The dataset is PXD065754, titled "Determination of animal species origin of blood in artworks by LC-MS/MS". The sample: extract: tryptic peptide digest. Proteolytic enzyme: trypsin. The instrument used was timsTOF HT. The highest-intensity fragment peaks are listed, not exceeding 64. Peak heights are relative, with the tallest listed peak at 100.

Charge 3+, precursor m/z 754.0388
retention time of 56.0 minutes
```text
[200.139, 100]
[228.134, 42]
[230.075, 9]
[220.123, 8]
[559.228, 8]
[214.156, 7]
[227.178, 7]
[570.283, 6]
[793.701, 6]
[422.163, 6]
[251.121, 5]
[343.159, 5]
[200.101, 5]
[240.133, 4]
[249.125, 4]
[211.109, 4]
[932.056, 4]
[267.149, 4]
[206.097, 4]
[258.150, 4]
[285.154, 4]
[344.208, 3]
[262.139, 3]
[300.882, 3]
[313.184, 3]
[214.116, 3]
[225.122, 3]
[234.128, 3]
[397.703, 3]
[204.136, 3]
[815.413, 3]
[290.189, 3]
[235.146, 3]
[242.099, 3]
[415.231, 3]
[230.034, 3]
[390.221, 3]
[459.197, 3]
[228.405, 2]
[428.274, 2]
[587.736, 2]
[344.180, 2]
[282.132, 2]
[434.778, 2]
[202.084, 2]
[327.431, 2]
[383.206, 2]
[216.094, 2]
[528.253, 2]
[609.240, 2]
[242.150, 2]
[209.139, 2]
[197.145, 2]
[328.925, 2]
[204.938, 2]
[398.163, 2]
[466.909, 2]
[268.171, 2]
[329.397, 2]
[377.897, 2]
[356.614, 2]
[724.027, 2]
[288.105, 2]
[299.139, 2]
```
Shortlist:
- NLDNIKNTFAQLSELHC[Carbamidomethyl]DK (strong)
Elemental formula: C96H154N28O33S | Theoretical neutral mass: 2259.0954 Da | Mass error: -0.4 ppm | Bonds covered: 6 of 18 | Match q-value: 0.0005 | Measured neutral mass: 2259.095 Da | Order not shown by the fragments: N1-L2, N4-I5, K6-L15, D18-K19
Fragment ions: 262.139 is y(2) | 422.163 is y(3) | 559.228 is y(4) | 228.134 is b(2) | 343.159 is b(3) | 570.283 is b(5) | 211.109 is b(2)-17 | 200.139 is a(2) | 200.101 is int AQ | 214.156 is int QL-28 | 230.075 is int DN | 242.150 is int QL | 313.184 is int AQL